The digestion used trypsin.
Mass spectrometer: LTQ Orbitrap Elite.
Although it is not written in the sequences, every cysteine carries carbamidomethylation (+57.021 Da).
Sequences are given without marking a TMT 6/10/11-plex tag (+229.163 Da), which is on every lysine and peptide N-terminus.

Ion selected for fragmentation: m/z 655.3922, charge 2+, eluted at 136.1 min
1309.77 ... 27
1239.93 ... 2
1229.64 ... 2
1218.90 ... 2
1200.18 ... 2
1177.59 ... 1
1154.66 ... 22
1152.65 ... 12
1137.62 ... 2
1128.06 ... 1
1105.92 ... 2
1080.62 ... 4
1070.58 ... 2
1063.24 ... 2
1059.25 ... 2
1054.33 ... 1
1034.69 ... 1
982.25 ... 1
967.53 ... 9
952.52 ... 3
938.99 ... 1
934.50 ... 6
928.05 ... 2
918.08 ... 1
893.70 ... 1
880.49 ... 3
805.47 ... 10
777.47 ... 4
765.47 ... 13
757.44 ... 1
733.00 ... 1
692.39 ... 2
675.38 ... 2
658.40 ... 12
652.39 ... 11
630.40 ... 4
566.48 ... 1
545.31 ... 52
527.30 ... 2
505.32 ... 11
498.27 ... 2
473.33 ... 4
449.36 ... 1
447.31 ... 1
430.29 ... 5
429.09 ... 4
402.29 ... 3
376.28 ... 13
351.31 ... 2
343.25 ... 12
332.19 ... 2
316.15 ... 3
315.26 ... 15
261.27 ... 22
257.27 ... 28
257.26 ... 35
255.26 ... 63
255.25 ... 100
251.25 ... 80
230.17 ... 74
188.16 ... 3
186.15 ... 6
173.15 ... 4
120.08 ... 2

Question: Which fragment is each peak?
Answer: 376.28: y(1) +K, 505.32: y(2) +E, 652.39: y(3) +F, 765.47: y(4) +L, 880.49: y(5) +D, 967.53: y(6) +S, 343.25: b(1) +L, 430.29: b(2) +S, 545.31: b(3) +D, 658.40: b(4) +L, 805.47: b(5) +F, 934.50: b(6) +E, 527.30: b(3)-H2O, 315.26: a(1), 402.29: a(2), 630.40: a(4), 777.47: a(5), 1309.77: prec, 316.15: int. SDL, 120.08: immonium F, 230.17: tag ion

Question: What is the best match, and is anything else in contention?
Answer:
1) LSDLFEK | almost certain

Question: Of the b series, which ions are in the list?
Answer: b1, b2, b3, b4, b5 and b6.

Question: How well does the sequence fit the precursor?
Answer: The m/z calculates to 655.3920, so the error is +0.3 ppm.